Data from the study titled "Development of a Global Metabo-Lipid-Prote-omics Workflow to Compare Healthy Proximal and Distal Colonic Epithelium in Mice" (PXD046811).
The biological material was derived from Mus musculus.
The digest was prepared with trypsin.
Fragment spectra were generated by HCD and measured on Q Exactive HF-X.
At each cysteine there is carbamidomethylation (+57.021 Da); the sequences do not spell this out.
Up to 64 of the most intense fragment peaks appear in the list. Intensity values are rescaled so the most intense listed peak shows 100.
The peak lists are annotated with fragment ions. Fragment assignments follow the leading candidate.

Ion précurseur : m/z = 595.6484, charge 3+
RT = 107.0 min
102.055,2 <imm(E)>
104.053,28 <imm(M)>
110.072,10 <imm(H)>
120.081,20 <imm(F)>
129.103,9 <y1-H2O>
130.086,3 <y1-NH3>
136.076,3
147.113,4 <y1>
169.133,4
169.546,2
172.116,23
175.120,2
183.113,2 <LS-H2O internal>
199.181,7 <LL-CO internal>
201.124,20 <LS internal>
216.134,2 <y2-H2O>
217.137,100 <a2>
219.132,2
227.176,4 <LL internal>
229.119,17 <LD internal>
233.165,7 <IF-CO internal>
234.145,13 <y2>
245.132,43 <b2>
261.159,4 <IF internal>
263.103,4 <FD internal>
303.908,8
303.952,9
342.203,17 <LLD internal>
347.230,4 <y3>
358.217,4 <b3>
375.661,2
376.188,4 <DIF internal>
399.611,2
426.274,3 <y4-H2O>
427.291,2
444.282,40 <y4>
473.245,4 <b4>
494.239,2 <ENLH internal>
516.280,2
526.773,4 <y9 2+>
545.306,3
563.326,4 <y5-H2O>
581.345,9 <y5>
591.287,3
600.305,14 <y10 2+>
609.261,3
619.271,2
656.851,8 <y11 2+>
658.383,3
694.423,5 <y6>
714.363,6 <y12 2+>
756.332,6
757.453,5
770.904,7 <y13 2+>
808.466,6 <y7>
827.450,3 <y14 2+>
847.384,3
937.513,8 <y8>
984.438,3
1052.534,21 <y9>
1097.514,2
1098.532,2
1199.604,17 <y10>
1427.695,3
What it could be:
1. MLLDIFDENLHPLSK (confidence 99%)
Mods: none | Matched intensity: 84% | Bonds covered: 14 of 14 | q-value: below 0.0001 | From protein: Cyclin-Y (Ccny, Q8BGU5) | Protein positions: 140-154 | Taxon: Mus musculus